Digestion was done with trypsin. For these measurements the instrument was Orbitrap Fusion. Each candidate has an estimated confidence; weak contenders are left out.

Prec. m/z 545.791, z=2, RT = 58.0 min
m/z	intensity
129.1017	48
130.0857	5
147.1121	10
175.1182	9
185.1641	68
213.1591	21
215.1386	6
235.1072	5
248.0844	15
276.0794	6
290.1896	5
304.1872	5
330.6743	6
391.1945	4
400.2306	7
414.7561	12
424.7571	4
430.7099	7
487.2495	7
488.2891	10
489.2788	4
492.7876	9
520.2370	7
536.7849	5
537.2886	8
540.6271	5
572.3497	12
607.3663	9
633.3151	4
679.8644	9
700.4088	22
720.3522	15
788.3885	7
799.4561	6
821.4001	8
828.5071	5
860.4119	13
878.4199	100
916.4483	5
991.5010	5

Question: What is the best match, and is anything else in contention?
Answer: VIGTSLEESR - 98%

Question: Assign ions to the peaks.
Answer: y(8) 878.4199, a(2) 185.1641, b(2) 213.1591, y(6) 720.3522, y(8)-H2O 860.4119, y(1) 175.1182, y(7) 821.4001, y(8)-H2O^2+ 430.7099, y(9)-H2O^2+ 487.2495, y(4) 520.2370, y(9) 991.5010, b(9) 916.4483, precursor-H2O^2+ 536.7849, y(3) 391.1945, y(5) 633.3151

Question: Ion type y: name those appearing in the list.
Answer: y1, y3, y4, y5, y6, y7, y8 and y9.